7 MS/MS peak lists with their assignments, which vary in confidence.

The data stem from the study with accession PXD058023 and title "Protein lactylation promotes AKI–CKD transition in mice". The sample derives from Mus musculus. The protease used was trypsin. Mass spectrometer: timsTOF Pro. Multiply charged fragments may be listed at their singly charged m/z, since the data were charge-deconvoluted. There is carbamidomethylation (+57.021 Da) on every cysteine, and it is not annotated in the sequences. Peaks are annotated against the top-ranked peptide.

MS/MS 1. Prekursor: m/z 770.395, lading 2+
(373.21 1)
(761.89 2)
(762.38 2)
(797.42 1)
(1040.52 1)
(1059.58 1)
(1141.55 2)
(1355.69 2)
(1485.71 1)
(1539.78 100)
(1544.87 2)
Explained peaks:
- 797.42: y6
- 1040.52: y8 +NE
- 1141.55: y9 +T
- 1355.69: y10 +K(hib)
- 761.89: precursor-NH3 2+
- 1539.78: precursor
First choice: PSK(hib)TNEFLENFK (40%)
Neutral mass: 1538.775 Da

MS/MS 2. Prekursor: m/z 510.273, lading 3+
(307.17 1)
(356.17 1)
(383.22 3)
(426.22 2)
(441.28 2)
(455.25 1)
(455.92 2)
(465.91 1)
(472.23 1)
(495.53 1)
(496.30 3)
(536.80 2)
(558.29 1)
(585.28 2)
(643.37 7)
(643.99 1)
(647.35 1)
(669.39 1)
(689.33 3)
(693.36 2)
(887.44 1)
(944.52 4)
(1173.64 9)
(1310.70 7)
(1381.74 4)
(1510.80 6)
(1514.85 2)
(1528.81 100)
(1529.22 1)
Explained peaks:
- 383.22: y3 +HAR
- 496.30: y4 +L
- 643.37: y5 +F
- 944.52: y7 +SK(hib)
- 536.80: y8 2+ +Q
- 1173.64: y9 +T
- 1310.70: y10 +H
- 1381.74: y11 +A
- 356.17: b3 +FAH
- 585.28: b5 +TQ
- 647.35: y10-NH3 2+
- 1528.81: precursor
First choice: FAHTQSK(hib)FLHAR (85%)
Modifications: hydroxyisobutyrylation on K7
Theoretical neutral mass: 1527.7946 Da
Neutral mass: 1527.797 Da

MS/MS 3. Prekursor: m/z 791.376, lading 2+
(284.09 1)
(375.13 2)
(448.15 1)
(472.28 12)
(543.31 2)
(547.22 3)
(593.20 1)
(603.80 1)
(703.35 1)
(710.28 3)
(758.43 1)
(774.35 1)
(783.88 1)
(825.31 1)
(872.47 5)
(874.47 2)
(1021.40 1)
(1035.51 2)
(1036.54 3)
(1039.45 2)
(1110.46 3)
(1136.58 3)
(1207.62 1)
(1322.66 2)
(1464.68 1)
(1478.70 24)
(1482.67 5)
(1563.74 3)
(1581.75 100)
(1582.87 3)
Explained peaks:
- 472.28: y4
- 543.31: y5 +A
- 872.47: y7 +DK(hib)
- 1136.58: y9 +TY
- 1207.62: y10 +A
- 1322.66: y11 +D
- 1482.67: y12 +C
- 375.13: b3 +VCD
- 547.22: b5 +AT
- 710.28: b6 +Y
- 825.31: b7 +D
- 1039.45: b8 +K(hib)
- 1110.46: b9 +A
- 1464.68: y12-H2O
- 1581.75: precursor
- 448.15: int CDAT
First choice: VCDATYDK(hib)APVEK (90%)
Modifications: hydroxyisobutyrylation on K8
Theoretical neutral mass: 1580.7392 Da
Neutral mass: 1580.737 Da

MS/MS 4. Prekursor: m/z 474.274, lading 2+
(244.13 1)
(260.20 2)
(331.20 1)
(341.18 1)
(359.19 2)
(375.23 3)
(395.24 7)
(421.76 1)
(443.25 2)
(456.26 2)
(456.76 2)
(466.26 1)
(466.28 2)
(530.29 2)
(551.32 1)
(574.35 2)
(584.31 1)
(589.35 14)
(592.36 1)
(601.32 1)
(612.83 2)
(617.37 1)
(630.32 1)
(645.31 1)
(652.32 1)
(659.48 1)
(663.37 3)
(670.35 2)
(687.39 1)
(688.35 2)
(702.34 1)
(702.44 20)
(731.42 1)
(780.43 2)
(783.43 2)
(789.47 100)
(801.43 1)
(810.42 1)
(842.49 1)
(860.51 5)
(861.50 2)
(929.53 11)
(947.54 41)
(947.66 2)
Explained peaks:
- 260.20: y2 +IK
- 375.23: y3 +D
- 589.35: y4 +K(hib)
- 702.44: y5 +I
- 789.47: y6 +S
- 395.24: y6 2+
- 860.51: y7 +A
- 359.19: b4
- 688.35: b6 +K(hib)D
- 801.43: b7 +I
- 842.49: y7-H2O
- 421.76: y7-H2O 2+
- 341.18: b4-H2O
- 670.35: b6-H2O
- 783.43: b7-H2O
- 947.54: precursor
- 443.25: int IK(hib)D
First choice: SASIK(hib)DIK (85%)
Modifications: hydroxyisobutyrylation on K5
Theoretical neutral mass: 946.5335 Da
Neutral mass: 946.533 Da

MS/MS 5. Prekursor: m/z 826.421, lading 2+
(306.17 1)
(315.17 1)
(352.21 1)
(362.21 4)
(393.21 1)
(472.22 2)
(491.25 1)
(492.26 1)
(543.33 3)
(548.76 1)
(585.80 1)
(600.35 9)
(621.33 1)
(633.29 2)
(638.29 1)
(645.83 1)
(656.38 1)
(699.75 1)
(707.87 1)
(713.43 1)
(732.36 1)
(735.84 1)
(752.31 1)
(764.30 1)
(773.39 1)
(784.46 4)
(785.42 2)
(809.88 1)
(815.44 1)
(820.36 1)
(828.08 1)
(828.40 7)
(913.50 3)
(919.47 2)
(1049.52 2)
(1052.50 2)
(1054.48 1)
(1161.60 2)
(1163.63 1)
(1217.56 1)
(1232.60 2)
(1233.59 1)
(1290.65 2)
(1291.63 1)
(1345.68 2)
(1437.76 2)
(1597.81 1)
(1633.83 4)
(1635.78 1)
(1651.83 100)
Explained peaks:
- 543.33: y5
- 600.35: y6 +G
- 713.43: y7 +L
- 784.46: y8 +A
- 913.50: y9 +E
- 1161.60: y11 +M(ox)T
- 1290.65: y12 +E
- 645.83: y12 2+
- 362.21: b2 +FK(hib)
- 491.25: b3 +E
- 638.29: b4 +M(ox)
- 1052.50: b8
- 1651.83: precursor
First choice: FK(hib)EM(ox)TEALGPGTIR (90%)
Modifications: hydroxyisobutyrylation on K2 and oxidation on M4
Theoretical neutral mass: 1650.8287 Da
Neutral mass: 1650.827 Da

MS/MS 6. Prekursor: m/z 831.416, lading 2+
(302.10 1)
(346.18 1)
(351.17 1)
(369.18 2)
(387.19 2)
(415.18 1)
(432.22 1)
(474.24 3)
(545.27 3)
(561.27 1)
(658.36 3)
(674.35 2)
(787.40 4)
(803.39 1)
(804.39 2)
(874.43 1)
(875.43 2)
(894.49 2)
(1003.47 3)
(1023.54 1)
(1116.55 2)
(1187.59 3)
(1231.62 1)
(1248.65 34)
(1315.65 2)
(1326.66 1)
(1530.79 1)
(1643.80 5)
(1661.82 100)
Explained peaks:
- 894.49: y6
- 1023.54: y7 +E
- 1248.65: y9 +PQ
- 1231.62: y9-NH3
First choice: ENGLPQEYQEK(hib)LK (20%) / ENGLPQEYQEKLK(hib) (15%)
Too few site-determining ions to place the modification firmly.
Neutral mass: 1660.817 Da

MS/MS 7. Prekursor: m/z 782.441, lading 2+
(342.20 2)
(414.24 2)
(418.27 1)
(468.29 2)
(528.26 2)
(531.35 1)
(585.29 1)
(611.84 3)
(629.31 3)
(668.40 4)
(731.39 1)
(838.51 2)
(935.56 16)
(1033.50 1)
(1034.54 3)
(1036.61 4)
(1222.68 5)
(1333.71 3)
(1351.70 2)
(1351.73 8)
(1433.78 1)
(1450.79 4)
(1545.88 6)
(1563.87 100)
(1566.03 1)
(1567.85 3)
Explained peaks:
- 418.27: y3 +GK(hib)K
- 531.35: y4 +I
- 668.40: y5 +H
- 838.51: y7 +GI
- 935.56: y8 +P
- 468.29: y8 2+
- 1036.61: y9 +T
- 1222.68: y11 +AD
- 611.84: y11 2+
- 1351.73: y12 +E
- 1450.79: y13 +V
- 342.20: b3 +IVE
- 528.26: b5 +AD
- 629.31: b6 +T
- 1333.71: y12-H2O
- 1563.87: precursor
First choice: IVEADTPGIHIGK(hib)K (90%)
Modifications: hydroxyisobutyrylation on K13
Theoretical neutral mass: 1562.8668 Da
Neutral mass: 1562.867 Da